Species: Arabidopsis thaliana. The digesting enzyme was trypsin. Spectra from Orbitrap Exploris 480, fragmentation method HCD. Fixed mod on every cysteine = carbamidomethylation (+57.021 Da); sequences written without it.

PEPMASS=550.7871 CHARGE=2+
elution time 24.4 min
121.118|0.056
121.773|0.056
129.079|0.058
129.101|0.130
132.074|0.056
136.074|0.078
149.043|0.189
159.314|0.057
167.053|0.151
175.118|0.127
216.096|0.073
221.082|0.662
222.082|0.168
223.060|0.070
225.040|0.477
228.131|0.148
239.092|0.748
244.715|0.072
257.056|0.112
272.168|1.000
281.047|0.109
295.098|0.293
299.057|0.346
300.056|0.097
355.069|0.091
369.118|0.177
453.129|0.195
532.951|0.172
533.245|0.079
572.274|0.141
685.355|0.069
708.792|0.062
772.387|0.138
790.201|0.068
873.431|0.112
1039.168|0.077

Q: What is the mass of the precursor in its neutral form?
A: By the relation M = (m/z − 1.00728) × 2, M is 1099.560 Da.

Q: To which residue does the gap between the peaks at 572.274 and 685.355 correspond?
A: Observed 113.081, residue mass 113.084, matched to leucine or isoleucine (L/I).

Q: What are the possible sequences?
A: INTSIGQDPR (prob. 99%)

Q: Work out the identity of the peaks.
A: 175.118 -> y1 | 272.168 -> y2 | 572.274 -> y5 | 685.355 -> y6 | 772.387 -> y7 | 873.431 -> y8 | 228.131 -> b2

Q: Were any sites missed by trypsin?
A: No, none.

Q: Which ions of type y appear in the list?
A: y1, y2, y5, y6, y7 and y8.

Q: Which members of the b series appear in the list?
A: b2.

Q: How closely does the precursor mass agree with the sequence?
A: By calculation the m/z is 550.7884, which means an error of -2.3 ppm.